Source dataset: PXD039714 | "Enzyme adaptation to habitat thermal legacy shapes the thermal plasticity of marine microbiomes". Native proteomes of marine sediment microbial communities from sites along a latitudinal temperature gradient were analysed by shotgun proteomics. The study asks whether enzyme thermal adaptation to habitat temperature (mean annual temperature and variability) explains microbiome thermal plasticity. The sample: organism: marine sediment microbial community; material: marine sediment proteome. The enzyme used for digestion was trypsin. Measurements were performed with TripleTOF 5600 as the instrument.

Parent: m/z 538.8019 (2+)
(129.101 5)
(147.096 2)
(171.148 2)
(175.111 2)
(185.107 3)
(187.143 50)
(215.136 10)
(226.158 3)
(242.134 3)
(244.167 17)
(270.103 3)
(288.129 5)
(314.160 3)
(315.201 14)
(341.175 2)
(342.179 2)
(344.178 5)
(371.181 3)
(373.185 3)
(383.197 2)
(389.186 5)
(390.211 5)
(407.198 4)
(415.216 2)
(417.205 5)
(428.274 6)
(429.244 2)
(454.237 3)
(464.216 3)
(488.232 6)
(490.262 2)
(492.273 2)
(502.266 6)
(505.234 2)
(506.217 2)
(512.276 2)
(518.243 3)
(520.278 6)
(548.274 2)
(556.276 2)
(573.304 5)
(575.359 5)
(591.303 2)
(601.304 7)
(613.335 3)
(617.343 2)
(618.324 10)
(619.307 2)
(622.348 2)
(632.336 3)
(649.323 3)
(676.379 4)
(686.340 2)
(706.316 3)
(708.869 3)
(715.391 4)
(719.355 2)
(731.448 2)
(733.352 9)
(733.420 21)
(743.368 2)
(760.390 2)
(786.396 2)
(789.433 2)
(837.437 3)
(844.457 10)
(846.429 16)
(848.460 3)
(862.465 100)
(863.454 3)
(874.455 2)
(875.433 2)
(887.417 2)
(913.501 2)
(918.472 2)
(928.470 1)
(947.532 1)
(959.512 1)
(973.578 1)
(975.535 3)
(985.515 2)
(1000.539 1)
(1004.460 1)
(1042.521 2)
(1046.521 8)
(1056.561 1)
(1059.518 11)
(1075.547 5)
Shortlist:
#1 TIEGTFIAPK - 0.99
PTMs: none
Elemental formula: C50H81N11O15
Monoisotopic mass: 1075.5914 Da
Matched intensity: 50%
Observed mass: 1075.589 Da
Residues the ladder does not order: G4-T5, P9-K10
Labelled peaks: 244.167 [y2]; 315.201 [y3]; 575.359 [y5]; 733.420 [y7]; 862.465 [y8]; 975.535 [y9]; 215.136 [b2]; 344.178 [b3]; 649.323 [b6]; 129.101 [y1-H2O]; 844.457 [y8-H2O]; 383.197 [b4-H2O]; 187.143 [a2]; 429.244 [int(FIAP)]